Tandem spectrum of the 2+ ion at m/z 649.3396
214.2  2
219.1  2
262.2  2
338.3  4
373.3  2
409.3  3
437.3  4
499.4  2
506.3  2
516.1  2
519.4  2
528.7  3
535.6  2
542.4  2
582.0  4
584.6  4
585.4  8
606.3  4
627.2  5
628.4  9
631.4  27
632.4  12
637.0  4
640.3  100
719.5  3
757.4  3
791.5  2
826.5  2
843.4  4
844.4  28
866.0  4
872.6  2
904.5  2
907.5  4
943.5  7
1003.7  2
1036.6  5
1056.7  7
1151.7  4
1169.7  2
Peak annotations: 499.4 is y4 | 628.4 is y5 | 757.4 is y6 | 844.4 is y7 | 943.5 is y8 | 1056.7 is y9 | 1169.7 is y10 | 585.4 is y10^2 | 826.5 is y7-18 | 1151.7 is y10-18 | 338.3 is b3-17 | 437.3 is b4-17 | 214.2 is a2 | 640.3 is parent-18^2
Call: QILVSEENETK[+8.0142] (0.99)
Precursor error: -0.5 ppm | Explained intensity: 62% | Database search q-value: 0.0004 | From protein: tRNA uridine(34) hydroxylase (trhO, A6QKH7) | Location: 266-276 | Precursor neutral mass: 1296.665 Da

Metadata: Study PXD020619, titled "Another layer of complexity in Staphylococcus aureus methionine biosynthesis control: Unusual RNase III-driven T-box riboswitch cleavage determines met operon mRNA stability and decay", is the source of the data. Species of origin: Staphylococcus aureus subsp. aureus str. Newman. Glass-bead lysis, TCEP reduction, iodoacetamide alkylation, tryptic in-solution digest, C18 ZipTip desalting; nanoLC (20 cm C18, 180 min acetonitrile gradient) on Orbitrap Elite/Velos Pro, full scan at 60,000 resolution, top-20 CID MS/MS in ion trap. Sample details: strain: Newman; material: cells; medium: chemically defined medium without methionine; treatment: methionine addition after methionine deprivation; dose: 10 mM methionine. Protease: trypsin. Fragments were measured at unit resolution, so match them within 0.5 m/z.